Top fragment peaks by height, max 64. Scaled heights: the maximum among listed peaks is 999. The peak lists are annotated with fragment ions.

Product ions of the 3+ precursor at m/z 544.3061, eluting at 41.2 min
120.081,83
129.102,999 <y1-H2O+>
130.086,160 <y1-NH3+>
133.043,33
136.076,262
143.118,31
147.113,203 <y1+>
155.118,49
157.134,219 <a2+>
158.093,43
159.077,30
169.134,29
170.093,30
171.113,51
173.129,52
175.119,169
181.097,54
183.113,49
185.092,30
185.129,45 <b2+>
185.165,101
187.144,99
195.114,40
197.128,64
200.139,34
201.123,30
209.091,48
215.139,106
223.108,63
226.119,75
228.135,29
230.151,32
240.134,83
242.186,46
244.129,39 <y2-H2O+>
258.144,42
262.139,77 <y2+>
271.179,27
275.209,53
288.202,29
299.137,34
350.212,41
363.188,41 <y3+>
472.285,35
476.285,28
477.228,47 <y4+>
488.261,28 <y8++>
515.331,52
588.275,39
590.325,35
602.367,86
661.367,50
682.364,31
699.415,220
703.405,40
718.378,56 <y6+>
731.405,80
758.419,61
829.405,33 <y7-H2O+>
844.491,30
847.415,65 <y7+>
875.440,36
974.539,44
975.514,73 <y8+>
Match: ALKETIKELQNTDK [secure]
Chemical formula: C70H123N19O25
Calculated mass: 1629.8938 Da
Error: +1.7 ppm
Bonds covered: 8 of 13
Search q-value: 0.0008
Taxon: Treponema denticola
Order not shown by the fragments: A1-L2, K3-I6, L9-Q10

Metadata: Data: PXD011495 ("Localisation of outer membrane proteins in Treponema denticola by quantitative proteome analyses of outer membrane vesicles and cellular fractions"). Sample: Treponema denticola ATCC 35405. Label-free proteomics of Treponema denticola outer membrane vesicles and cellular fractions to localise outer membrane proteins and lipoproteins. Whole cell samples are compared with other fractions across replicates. Recorded for this sample: strain: ATCC 35405. Peptides were produced with trypsin as the protease. Mass spectrometer: Q Exactive.